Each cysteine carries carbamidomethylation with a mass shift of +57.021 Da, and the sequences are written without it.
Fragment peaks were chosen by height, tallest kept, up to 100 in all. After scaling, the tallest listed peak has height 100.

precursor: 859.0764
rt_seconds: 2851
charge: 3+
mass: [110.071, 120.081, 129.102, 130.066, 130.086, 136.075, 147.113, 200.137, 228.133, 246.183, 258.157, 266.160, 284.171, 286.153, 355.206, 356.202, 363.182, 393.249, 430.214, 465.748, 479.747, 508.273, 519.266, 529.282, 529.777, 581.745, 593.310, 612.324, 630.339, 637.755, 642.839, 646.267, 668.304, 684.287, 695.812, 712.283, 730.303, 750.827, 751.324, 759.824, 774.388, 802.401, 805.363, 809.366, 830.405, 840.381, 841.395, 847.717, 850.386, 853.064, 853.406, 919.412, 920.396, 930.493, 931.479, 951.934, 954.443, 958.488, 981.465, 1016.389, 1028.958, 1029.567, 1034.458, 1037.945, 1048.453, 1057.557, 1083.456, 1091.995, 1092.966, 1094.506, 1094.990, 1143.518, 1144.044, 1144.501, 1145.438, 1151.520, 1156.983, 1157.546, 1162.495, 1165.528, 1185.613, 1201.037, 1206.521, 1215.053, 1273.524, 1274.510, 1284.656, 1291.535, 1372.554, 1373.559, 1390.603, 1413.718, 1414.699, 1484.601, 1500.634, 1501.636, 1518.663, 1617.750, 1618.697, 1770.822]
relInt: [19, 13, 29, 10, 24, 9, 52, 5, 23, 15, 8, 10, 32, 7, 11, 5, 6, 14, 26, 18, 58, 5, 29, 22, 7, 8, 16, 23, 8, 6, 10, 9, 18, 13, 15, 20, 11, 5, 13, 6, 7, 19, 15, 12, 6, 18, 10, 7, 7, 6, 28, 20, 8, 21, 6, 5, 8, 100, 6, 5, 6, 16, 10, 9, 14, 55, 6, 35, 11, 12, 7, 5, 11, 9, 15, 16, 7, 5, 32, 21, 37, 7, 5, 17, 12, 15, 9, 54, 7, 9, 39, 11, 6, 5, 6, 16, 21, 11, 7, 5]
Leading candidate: ARQYPWGVVQVENENHCDFVK
Estimated probability: 99%
PTMs: only the fixed ones
Calculated monoisotopic mass: 2574.2074 Da
Intensity explained: 74%
Precursor neutral mass: 2574.207 Da
Fragment ions: imm H 110.071, imm F 120.081, y1-H2O+ 129.102, y1-NH3+ 130.086, imm Y 136.075, y1+ 147.113, internal-VQ-CO 200.137, internal-VQ 228.133, y2+ 246.183, b3+ 356.202, y3+ 393.249, b7++ 430.214, b8++ 479.747, y4+ 508.273, b4+ 519.266, b9++ 529.282, y9++ 581.745, b10++ 593.310, y10-NH3++ 637.755, b11++ 642.839, y10++ 646.267, y5+ 668.304, y11++ 695.812, y12-H2O++ 750.827, y12-NH3++ 751.324, y12++ 759.824, b6+ 802.401, y6+ 805.363, y13++ 809.366, b7-H2O+ 841.395, y14-NH3++ 850.386, precursor-H2O+++ 853.064, precursor-NH3+++ 853.406, y7+ 919.412, a8+ 930.493, b16++ 954.443, b8+ 958.488, a9+ 1029.567, b17++ 1034.458, y8+ 1048.453, b9+ 1057.557, b18-NH3++ 1083.456, b18++ 1091.995, y9-H2O+ 1144.501, y9+ 1162.495, b19++ 1165.528, b10+ 1185.613, b20-NH3++ 1206.521, b20++ 1215.053, y10-H2O+ 1273.524, y10-NH3+ 1274.510, y10+ 1291.535, y11-NH3+ 1373.559, y11+ 1390.603, b12+ 1413.718, y12-H2O+ 1500.634, y12-NH3+ 1501.636, y12+ 1518.663, y13+ 1617.750, b15+ 1770.822

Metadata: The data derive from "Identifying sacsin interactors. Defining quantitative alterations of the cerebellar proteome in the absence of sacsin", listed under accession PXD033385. Species listed for the study: Homo sapiens and Mus musculus. Mouse cerebellum lysed in 8 M urea, in-solution trypsin digestion, label-free nLC-ESI-MS/MS on Orbitrap Exploris 480; sacsin immunoprecipitation eluates from differentiated SH-SY5Y cells analysed on Q Exactive HF. Sample conditions: strain: C57BL/6; material: cerebellum; genotype: wild type; extract: whole tissue lysate (8 M urea); method: Orbitrap Exploris 480. Protein cleavage by trypsin. MS/MS fragmentation: HCD.